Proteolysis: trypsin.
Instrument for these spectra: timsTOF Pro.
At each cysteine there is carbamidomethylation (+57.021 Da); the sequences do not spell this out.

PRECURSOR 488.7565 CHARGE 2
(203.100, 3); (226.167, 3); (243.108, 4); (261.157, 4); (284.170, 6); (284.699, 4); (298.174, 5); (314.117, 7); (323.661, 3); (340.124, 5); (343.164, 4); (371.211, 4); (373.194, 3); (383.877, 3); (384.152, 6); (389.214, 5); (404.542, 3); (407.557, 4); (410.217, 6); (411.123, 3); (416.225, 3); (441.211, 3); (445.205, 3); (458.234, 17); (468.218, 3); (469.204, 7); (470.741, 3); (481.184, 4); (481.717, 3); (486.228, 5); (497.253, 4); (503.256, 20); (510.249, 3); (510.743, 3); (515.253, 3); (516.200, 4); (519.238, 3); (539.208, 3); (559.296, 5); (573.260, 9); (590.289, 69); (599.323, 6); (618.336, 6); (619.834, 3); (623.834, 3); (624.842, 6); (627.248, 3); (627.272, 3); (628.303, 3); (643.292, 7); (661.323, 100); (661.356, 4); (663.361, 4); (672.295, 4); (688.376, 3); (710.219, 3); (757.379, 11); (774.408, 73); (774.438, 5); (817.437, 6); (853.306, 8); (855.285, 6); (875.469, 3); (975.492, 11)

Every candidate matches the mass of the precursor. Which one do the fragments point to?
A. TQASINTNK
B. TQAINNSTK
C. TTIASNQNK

The answer is TTIASNQNK, option C. Count of matched b and y ions: 2 for A, 1 for B and 8 for C.

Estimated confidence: 99%
Fragment ions: 203.10 = b(2) | 243.11 = internal NQ | 261.16 = y(2) | 298.17 = b(3)-H2O | 389.21 = y(3) | 486.23 = y(4)-NH3 | 503.26 = y(4) | 573.26 = y(5)-NH3 | 590.29 = y(5) | 661.32 = y(6) | 757.38 = y(7)-NH3 | 774.41 = y(7) | 875.47 = y(8)